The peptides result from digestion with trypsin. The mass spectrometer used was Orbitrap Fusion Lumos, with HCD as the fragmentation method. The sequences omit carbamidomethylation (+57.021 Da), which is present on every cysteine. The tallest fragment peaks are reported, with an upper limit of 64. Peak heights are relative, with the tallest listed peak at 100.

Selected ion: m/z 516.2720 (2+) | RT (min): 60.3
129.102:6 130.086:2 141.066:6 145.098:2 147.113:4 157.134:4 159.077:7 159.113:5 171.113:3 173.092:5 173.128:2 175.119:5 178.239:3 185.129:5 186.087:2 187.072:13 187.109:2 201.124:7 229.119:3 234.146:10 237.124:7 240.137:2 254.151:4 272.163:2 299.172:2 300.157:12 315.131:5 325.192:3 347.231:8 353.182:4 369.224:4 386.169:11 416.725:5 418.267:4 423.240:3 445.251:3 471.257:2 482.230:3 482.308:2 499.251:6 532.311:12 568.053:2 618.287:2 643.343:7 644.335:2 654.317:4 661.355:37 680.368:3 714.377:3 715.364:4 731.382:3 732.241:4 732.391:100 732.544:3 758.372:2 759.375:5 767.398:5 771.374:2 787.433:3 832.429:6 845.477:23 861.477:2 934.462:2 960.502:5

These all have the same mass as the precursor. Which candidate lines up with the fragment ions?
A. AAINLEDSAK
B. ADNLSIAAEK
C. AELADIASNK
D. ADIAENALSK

ADIAENALSK, candidate D.

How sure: 99%
Fragment matches:
* 129.102 = y1-H2O
* 130.086 = y1-NH3
* 147.113 = y1
* 157.134 = int. IA-CO
* 159.077 = a2
* 173.128 = int. LS-CO
* 185.129 = int. IA
* 186.087 = int. NA
* 187.072 = b2
* 201.124 = int. LS
* 229.119 = int. DI
* 234.146 = y2
* 272.163 = a3
* 299.172 = int. NAL
* 300.157 = b3
* 315.131 = int. AEN
* 347.231 = y3
* 353.182 = b4-H2O
* 386.169 = int. AENA
* 418.267 = y4
* 423.240 = y8^2+
* 482.230 = b5-H2O
* 532.311 = y5
* 643.343 = y6-H2O
* 661.355 = y6
* 714.377 = y7-H2O
* 715.364 = y7-NH3
* 732.391 = y7
* 845.477 = y8
* 960.502 = y9